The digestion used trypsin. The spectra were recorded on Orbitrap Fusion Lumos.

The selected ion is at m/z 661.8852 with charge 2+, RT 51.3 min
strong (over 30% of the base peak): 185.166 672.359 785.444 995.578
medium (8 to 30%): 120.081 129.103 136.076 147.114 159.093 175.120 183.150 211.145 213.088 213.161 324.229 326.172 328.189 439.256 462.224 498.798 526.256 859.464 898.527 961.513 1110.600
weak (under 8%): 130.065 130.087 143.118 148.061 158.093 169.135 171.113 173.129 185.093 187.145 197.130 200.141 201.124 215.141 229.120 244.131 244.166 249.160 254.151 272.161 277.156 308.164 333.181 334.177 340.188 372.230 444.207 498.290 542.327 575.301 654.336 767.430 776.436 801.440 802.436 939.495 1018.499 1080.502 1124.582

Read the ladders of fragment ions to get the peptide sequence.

Neutral mass 1321.756 Da (precursor m/z 661.8852, 2+).

The y series goes from the C-terminus, and its starting value is water plus a proton (19.018):
y1 147.114: +128.096 = K
y ion 333.181: +186.067 = possibly W, or A + D, or E + G (order not shown)
y ion 462.224: +129.043 = E
y ion 575.301: +113.077 = L/I
y ion 672.359: +97.058 = P
y ion 785.444: +113.085 = L/I
y ion 898.527: +113.083 = L/I
y ion 995.578: +97.051 = P
y ion 1110.600: +115.022 = D
From the last y ion to the whole peptide (MH+): 212.16 = possibly L/I + V (order not shown)

For the b series, read from the N-terminus and start from a proton (1.007):
b2 213.161: +212.154 = possibly L/I + V (order not shown)
b3 328.189: +115.028 = D

From these steps alone: [gap 212.154]DPLLPLE[gap 186.067]K. Any L could be I.

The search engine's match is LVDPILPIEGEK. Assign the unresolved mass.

LV weighs 212.152, for the gap of 212.154.
GE weighs 186.064, for the gap of 186.067.
Peptide mass: 1321.749 Da (calculated).

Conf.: 99%
Peaks accounted for: 129.103: y1-H2O+ | 130.087: y1-NH3+ | 147.114: y1+ | 183.150: PI-CO internal | 185.093: DP-CO internal | 185.166: a2+ | 211.145: PI internal | 213.088: DP internal | 213.161: b2+ | 324.229: PIL internal | 326.172: DPI internal | 328.189: b3+ | 333.181: y3+ | 340.188: PIE internal | 439.256: DPIL internal | 444.207: y4-H2O+ | 462.224: y4+ | 498.290: y9++ | 526.256: PIEGE internal | 575.301: y5+ | 672.359: y6+ | 767.430: y7-H2O+ | 785.444: y7+ | 898.527: y8+ | 995.578: y9+ | 1110.600: y10+